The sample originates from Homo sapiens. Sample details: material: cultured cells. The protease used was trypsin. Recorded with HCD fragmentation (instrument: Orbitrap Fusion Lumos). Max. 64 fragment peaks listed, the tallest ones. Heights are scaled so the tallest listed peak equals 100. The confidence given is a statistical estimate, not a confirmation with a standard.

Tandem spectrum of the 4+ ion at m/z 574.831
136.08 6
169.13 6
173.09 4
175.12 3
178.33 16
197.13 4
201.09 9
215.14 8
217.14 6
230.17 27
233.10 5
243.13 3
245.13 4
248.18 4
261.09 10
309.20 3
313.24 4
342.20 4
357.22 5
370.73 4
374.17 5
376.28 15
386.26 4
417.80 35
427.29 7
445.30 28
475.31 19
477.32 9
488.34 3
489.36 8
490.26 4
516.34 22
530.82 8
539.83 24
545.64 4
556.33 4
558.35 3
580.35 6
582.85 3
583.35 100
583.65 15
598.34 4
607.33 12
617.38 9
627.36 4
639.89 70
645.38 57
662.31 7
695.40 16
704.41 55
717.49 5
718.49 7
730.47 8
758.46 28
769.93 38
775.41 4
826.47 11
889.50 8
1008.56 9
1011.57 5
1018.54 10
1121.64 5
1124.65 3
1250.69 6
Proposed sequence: SK[TMT6plex]AELMEISEDK[TMT6plex]TK[TMT6plex]
Match confidence: 99%
Also possible: n/a
Mods: a TMT 6/10/11-plex tag on K2, a TMT 6/10/11-plex tag on K12 and a TMT 6/10/11-plex tag on K14
Elemental formula: C91[13C]12H177N20[15N]3O32S
Calculated mass: 2295.2964 Da
Intensity explained: 80%
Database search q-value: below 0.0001
Protein: Lupus La protein (SSB, P05455)
Location: 75-88
Neutral mass: 2295.295 Da
Peak identities: 376.28 (y1) | 477.32 (y2) | 417.80 (y3^2) | 475.31 (y4^2) | 539.83 (y5^2) | 583.35 (y6^2) | 639.89 (y7^2) | 704.41 (y8^2) | 769.93 (y9^2) | 826.47 (y10^2) | 445.30 (b2) | 516.34 (b3) | 645.38 (b4) | 758.46 (b5) | 889.50 (b6) | 1018.54 (b7) | 607.33 (b12^3) | 695.40 (y8-H2O^2) | 427.29 (b2-H2O) | 627.36 (b4-H2O) | 370.73 (b5-H2O^2) | 488.34 (a3) | 617.38 (a4) | 730.47 (a5) | 173.09 (internal-AE-CO) | 201.09 (internal-AE) | 215.14 (internal-EL-CO) | 217.14 (internal-LM-CO) | 233.10 (internal-ME-CO) | 243.13 (internal-EL) | 245.13 (internal-LM) | 261.09 (internal-ME) | 374.17 (internal-ELM) | 558.35 (internal-K[TMT6plex]AE) | 230.17 (intact tag)